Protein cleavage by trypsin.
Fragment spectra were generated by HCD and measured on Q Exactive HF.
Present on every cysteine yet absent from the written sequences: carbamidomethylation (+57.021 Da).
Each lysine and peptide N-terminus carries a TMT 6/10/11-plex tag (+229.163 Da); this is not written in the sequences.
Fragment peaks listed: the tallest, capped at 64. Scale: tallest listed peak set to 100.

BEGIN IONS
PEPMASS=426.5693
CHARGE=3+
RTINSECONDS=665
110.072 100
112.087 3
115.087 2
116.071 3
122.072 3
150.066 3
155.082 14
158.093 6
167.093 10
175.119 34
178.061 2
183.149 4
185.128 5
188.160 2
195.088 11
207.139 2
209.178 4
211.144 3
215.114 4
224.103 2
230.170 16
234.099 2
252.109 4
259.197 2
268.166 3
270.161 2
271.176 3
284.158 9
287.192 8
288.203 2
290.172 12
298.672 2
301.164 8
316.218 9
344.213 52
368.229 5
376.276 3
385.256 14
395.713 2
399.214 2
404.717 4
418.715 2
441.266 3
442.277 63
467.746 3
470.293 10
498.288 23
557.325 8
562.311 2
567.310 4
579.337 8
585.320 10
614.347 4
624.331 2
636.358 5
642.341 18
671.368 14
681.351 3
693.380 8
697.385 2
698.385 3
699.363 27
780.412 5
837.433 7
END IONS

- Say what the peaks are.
  110.072 H immonium | 112.087 R-NH3 immonium | 155.082 int(GP) | 158.093 y1-NH3 | 167.093 int(GH-CO) | 175.119 y1 | 183.149 int(PL-CO) | 195.088 int(GH) | 211.144 int(PL) | 230.170 whole tag | 252.109 int(GGH) | 259.197 a1 | 268.166 int(GPL) | 271.176 y2-NH3 | 287.192 b1 | 288.203 y2 | 290.172 y5²⁺ | 316.218 a2 | 344.213 b2 | 368.229 y3-NH3 | 385.256 y3 | 418.715 b8²⁺ | 441.266 b3 | 442.277 y4 | 467.746 y10²⁺ | 470.293 a4 | 498.288 b4 | 557.325 a5 | 562.311 y5-NH3 | 567.310 b5-H2O | 579.337 y5 | 585.320 b5 | 614.347 a6 | 624.331 b6-H2O | 636.358 y6 | 642.341 b6 | 671.368 a7 | 681.351 b7-H2O | 693.380 y7 | 699.363 b7 | 780.412 y8 | 837.433 y9

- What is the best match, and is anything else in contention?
  GGPGSGGHGPLR (confidence 0.99)

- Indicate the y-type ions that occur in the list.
  y1, y2, y3, y4, y5, y6, y7, y8, y9 and y10.